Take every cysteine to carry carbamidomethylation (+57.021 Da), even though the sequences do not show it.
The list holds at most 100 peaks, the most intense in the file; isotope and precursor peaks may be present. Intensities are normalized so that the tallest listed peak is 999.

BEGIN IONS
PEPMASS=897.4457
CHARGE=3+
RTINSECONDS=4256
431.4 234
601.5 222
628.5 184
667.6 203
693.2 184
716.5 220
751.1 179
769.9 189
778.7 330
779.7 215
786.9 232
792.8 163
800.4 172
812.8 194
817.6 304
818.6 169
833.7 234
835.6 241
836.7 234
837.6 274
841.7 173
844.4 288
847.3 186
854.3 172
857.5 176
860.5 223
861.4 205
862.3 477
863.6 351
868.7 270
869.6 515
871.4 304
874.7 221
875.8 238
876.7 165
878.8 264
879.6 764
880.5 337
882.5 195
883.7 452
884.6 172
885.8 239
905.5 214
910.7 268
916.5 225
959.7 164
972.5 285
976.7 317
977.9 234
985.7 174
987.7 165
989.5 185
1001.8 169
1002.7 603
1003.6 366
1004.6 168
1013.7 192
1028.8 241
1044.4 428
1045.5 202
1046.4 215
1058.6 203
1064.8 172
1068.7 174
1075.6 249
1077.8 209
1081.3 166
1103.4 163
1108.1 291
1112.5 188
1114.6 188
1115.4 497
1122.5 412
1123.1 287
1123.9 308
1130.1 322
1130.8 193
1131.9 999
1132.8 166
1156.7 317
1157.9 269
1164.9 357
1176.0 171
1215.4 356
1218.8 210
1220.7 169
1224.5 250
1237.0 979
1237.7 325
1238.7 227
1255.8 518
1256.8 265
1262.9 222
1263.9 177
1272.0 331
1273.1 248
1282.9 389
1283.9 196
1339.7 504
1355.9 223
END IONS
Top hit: EIAN(deam)PEEIFLVVDSMTGQDAVNVAK - more likely than not; EIANPEEIFLVVDSMTGQ(deam)DAVNVAK - less likely
Same sequence; the site is what is uncertain.
Taxon: Bacillus subtilis
Observed mass: 2689.315 Da
Peak labels, taking the likeliest candidate:
- y4, 431.4
- y6, 601.5
- y7, 716.5
- y8, 844.4
- y10, 1002.7
- y12, 1220.7
- y21^2+, 1131.9
- b9, 1044.4
- b20^2+, 1081.3
- b21^2+, 1130.8
- b23^2+, 1237.0
- y10 iso1, 1003.6

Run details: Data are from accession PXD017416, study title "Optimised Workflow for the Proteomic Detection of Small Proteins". Organism of origin: Bacillus subtilis subsp. subtilis str. 168. Conditions of this sample: strain: 168 trp+; material: cells (intracellular proteins); extract: Lys-C digest; method: LTQ Orbitrap Elite, CID. Fragment ions were generated by CID. Expect fragment mass errors of up to 0.5 m/z.